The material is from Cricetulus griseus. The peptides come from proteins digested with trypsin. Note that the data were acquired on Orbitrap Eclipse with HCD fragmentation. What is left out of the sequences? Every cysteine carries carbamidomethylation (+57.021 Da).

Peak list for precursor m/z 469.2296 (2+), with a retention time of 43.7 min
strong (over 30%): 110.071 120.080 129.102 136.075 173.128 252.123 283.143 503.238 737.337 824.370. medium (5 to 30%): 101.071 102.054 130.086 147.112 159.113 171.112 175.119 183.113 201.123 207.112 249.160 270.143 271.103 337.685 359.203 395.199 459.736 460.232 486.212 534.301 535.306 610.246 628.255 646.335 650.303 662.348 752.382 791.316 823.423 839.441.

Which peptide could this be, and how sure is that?
LSSFPACR
Reliability: 0.99

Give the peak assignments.
503.24 -> y4 | 120.08 -> Imm-F | 737.34 -> y6 | 824.37 -> y7 | 173.13 -> a2 | 252.12 -> y4^2 | 201.12 -> b2 | 175.12 -> y1 | 270.14 -> b3-H2O | 650.30 -> y5 | 183.11 -> b2-H2O | 486.21 -> y4-NH3

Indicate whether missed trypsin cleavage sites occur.
No site was missed.

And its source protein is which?
Cordon-bleu protein-like 1 isoform X2 (Cobll1, A0A9J7G7Z8), residues 658 to 665 (other genes whose proteins hold it: 3).

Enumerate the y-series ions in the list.
y1, y4, y5, y6 and y7.

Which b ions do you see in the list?
b2.